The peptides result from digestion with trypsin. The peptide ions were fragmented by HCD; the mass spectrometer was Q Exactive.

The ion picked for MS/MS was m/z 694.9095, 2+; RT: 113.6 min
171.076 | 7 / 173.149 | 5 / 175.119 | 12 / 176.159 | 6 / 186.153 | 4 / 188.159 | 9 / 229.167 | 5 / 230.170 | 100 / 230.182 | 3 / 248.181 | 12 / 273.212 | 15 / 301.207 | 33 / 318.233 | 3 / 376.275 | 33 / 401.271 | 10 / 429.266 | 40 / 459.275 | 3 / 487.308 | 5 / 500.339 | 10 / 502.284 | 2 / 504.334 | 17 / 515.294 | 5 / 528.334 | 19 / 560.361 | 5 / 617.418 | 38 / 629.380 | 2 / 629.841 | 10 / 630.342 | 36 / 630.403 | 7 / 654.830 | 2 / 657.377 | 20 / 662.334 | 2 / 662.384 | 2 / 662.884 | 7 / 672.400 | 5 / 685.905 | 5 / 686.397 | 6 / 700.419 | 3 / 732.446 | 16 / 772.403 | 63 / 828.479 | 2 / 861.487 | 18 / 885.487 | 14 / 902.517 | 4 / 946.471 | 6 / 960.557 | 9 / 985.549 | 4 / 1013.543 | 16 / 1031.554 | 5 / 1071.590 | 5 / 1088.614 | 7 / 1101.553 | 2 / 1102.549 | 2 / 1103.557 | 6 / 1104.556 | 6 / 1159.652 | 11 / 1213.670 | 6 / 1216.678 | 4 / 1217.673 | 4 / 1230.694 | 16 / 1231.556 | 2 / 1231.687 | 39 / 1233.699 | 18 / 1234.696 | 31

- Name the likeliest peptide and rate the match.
  1. [+229.1629]-AQVEDLQK[+229.1629] (0.99)

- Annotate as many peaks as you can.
  cleaved tag 230.170
b5 772.403
b2 429.266
y3 617.418
b1 301.207
y1 376.275
b4 657.377
b3 528.334
y5 861.487
y2 504.334
y4 732.446
b7 1013.543
a1 273.212
b6 885.487
a3 500.339
a2 401.271
y6 960.557
y7 1088.614
prec-17(2+) 686.397
prec-18(2+) 685.905
y2-17 487.308
y7-17 1071.590
a7 985.549
a4 629.380